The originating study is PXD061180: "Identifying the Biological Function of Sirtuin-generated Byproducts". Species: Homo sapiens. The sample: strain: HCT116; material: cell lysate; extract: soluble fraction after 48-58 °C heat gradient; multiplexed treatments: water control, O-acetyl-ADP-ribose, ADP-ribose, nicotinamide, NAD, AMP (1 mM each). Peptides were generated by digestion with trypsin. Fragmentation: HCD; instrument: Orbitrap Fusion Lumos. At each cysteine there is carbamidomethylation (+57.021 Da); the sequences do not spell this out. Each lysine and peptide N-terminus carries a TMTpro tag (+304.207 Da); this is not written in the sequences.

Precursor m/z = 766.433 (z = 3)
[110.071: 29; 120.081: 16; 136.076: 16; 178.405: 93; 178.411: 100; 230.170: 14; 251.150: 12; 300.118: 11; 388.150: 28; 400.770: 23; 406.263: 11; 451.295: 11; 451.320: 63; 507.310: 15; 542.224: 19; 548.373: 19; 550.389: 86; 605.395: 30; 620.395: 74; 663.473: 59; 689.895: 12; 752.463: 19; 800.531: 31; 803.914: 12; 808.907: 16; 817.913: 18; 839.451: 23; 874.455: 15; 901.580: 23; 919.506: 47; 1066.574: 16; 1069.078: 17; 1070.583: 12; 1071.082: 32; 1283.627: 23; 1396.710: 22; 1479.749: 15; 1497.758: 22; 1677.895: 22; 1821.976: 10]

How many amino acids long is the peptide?
It has 15 residues.

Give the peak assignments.
550.389 is y2+ | 620.395 is b3+ | 451.320 is y1+ | 663.473 is y3+ | 919.506 is b6+ | 800.531 is y4+ | 110.071 is immonium H | 400.770 is y4++ | 839.451 is y12++ | 901.580 is y5+ | 1283.627 is b9+ | 1497.758 is b11+ | 1396.710 is b10+ | 1677.895 is y12+ | 817.913 is b12++ | 808.907 is b12-H2O++ | 1066.574 is b7+ | 120.081 is immonium F | 1479.749 is b11-H2O+ | 507.310 is b2+ | 874.455 is b13++ | 689.895 is y9++ | 251.150 is int HL | 300.118 is int PSD | 406.263 is b1+ | 451.295 is y5++

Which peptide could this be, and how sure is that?
TTLPSDFCGLTHLVK
Confidence: secure

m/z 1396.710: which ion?
m/z 1396.710 = b10+; the first 10 residues (TTLPSDFCGL), charge 1+.

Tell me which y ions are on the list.
y1, y2, y3, y4, y5, y9 and y12.

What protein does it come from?
Leucine-rich repeat-containing protein 59 (LRRC59, Q96AG4), residues 52 to 66.